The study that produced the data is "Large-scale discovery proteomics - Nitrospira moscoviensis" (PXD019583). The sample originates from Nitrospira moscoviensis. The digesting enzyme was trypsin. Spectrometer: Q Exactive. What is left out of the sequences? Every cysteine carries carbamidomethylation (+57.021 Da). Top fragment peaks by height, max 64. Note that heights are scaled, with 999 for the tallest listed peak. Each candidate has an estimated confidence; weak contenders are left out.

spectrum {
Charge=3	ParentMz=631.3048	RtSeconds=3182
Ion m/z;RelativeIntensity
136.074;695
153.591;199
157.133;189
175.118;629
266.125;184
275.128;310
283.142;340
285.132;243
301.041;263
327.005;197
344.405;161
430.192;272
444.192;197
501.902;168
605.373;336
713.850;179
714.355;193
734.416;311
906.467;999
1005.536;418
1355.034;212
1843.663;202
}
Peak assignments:
175.118 y1
605.373 y5
734.416 y6
906.467 y8
1005.536 y9
444.192 b7^2+
713.850 y13-H2O^2+
283.142 a2
266.125 int HQ
285.132 int FH
136.074 Y immonium
714.355 y13-H2O^2+ isotope
Putative peptide: YFHQSSHVGDEFLLGR
Posterior probability: 90%
Formula: C86H122N24O25; Calculated mass: 1890.9013 Da; Precursor error: -4.6 ppm; Intensity explained: 68%; Taxon: Nitrospira moscoviensis; Precursor neutral mass: 1890.893 Da